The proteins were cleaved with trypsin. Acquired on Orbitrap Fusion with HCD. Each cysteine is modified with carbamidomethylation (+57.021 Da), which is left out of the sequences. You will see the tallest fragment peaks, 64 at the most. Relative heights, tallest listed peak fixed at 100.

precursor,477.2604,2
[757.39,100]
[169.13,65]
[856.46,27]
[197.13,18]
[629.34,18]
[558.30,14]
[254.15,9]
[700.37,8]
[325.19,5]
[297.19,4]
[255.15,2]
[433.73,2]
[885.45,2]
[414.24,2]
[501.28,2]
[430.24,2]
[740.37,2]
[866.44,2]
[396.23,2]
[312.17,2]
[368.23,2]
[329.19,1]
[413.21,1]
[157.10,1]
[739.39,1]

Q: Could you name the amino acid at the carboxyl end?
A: Arginine [R].

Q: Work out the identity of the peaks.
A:
* 329.19 = y_3 +GPR
* 430.24 = y_4 +T
* 501.28 = y_5 +A
* 558.30 = y_6 +G
* 629.34 = y_7 +A
* 700.37 = y_8 +A
* 757.39 = y_9 +G
* 856.46 = y_10 +V
* 197.13 = b_2 +PV
* 254.15 = b_3 +G
* 325.19 = b_4 +A
* 396.23 = b_5 +A
* 255.15 = y_2-NH3
* 312.17 = y_3-NH3
* 413.21 = y_4-NH3
* 739.39 = y_9-H2O
* 740.37 = y_9-NH3
* 169.13 = a_2
* 297.19 = a_4
* 368.23 = a_5
* 157.10 = int VG

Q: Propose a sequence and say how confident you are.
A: PVGAAGATGPR (0.99)